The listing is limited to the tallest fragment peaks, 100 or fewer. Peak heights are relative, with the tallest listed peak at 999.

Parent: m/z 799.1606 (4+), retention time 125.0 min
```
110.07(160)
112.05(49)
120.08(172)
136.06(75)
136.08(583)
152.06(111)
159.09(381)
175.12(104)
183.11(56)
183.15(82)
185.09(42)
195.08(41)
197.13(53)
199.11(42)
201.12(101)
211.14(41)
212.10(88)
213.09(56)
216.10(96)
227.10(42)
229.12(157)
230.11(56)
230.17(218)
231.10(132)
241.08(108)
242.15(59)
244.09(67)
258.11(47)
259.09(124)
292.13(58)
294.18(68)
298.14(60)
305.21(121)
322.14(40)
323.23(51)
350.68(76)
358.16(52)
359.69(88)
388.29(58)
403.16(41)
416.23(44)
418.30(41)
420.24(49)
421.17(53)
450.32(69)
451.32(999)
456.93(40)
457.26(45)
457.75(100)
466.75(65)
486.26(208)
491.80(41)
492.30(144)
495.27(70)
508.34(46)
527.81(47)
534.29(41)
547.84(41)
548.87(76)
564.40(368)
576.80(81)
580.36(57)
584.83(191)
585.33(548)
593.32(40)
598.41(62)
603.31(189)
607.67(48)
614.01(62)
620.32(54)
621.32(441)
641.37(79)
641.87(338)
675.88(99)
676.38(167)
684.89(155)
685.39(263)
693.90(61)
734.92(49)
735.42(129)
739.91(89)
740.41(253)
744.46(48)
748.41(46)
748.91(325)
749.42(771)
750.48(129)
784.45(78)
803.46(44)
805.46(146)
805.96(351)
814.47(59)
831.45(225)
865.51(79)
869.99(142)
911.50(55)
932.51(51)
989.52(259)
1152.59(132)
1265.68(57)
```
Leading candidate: [+304.2071]-DGGSPITGYLVEYQEEGTQDWIK[+304.2071] (99%)
Modifications: a TMTpro tag on the N-terminus and a TMTpro tag on K23 | Calculated monoisotopic mass: 3192.6112 Da | Mass error: +0.6 ppm | Intensity explained: 33% | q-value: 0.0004 | Protein: Titin (TTN, Q8WZ42) | Position in protein: 18363-18385 | Species: Homo sapiens | Measured neutral mass: 3192.613 Da | Order not fixed by the main ion series: P5-I6, V11-Q19
Identified fragments:
y1 451.32
y2 564.40
y3 750.48
y4 865.51
b1 420.24
b3 534.29
b4 621.32
b6 831.45
b7 932.51
b8 989.52
b9 1152.59
b10 1265.68
b4-H2O 603.31
a4 593.32
a6 803.46
int. TGY 322.14
int. EYQ-H2O 403.16
int. EYQ 421.17
imm(Y) 136.08
imm(W) 159.09
tag ion 305.21

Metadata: Source species: Homo sapiens. Proteins were subjected to digestion with trypsin. How were the spectra acquired? On Orbitrap Exploris 480, using HCD.